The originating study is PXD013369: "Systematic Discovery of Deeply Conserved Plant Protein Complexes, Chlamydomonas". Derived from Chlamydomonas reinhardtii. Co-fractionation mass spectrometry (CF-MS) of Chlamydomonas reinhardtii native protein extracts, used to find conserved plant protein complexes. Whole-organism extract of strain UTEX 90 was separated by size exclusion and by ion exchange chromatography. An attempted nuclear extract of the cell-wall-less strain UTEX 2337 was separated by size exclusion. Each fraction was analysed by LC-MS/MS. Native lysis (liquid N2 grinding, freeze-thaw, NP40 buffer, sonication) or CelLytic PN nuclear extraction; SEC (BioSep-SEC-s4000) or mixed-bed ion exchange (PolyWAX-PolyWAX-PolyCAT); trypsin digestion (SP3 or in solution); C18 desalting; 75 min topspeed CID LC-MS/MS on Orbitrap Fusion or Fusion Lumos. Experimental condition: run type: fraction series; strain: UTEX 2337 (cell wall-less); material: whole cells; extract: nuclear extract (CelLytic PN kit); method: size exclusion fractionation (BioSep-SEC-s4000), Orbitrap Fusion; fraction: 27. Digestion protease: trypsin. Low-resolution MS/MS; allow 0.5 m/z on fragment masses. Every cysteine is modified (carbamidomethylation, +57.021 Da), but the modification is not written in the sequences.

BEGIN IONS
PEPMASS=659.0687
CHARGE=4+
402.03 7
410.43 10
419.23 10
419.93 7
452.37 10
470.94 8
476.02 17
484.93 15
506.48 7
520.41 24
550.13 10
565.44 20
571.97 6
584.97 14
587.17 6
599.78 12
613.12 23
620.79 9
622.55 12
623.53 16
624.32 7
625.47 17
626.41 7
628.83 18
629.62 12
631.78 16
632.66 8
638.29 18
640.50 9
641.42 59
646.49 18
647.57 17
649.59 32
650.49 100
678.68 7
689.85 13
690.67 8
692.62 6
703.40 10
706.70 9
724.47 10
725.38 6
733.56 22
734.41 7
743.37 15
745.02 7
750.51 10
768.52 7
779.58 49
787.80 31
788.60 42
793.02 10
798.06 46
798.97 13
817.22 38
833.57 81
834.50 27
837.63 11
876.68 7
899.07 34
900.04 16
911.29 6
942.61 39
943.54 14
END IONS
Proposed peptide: RVPVLGQSMAESEFCFAPTGAGHGK, 99%
Modified residues: only the fixed ones | Elemental formula: C114H177N33O35S2 | Calculated mass: 2632.2526 Da | Intensity explained: 33% | Bonds covered: 11 of 24 | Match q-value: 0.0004
Labelled peaks: [(833.57, "y16(2+)"), (798.06, "y15(2+)"), (942.61, "y10 or y18(2+)"), (899.07, "y17(2+)"), (520.41, "b10(2+)"), (733.56, "y14(2+)"), (565.44, "b5"), (625.47, "y12(2+)"), (484.93, "b9(2+)"), (584.97, "b11(2+)"), (689.85, "y13(2+)"), (622.55, "b6"), (837.63, "b8 or b15-18(2+)"), (724.47, "y8"), (419.23, "b8(2+)"), (452.37, "b4"), (750.51, "b7"), (725.38, "y8 iso1")]